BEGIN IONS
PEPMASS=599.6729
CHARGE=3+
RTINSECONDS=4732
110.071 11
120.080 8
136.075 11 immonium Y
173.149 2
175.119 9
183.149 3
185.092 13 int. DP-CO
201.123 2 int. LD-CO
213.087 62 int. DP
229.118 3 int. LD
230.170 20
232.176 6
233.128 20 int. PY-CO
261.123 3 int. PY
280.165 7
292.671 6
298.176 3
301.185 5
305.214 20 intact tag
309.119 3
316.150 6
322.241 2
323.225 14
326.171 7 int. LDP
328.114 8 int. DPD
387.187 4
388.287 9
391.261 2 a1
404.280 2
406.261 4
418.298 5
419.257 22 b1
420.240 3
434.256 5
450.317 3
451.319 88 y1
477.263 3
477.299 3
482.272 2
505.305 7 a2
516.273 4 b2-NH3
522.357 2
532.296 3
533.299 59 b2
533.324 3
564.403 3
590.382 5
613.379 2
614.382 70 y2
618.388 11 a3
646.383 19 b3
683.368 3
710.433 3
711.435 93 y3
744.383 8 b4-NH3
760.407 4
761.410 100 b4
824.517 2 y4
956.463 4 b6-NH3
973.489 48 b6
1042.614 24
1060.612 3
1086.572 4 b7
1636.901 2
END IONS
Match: [TMTpro]-NNLDPDLPYK[TMTpro]
Reliability: very high, 99%
Not ruled out: none close
Mods: a TMTpro tag on the N-terminus and a TMTpro tag on K10
Formula: C69[13C]14H131N15[15N]4O24
Monoisotopic mass: 1795.9965 Da
Error: +0.2 ppm
Explained intensity: 77%
Bond coverage: 8 of 9
Taxon: Mus musculus
Stretches of unproven order: P5-D6

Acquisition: In terms of species, the sample is from Mus musculus. Experimental condition: material: chondrocytes; extract: total protein (unenriched); fraction: 12. Proteolytic enzyme: trypsin. What were the spectra measured on? Orbitrap Fusion Lumos.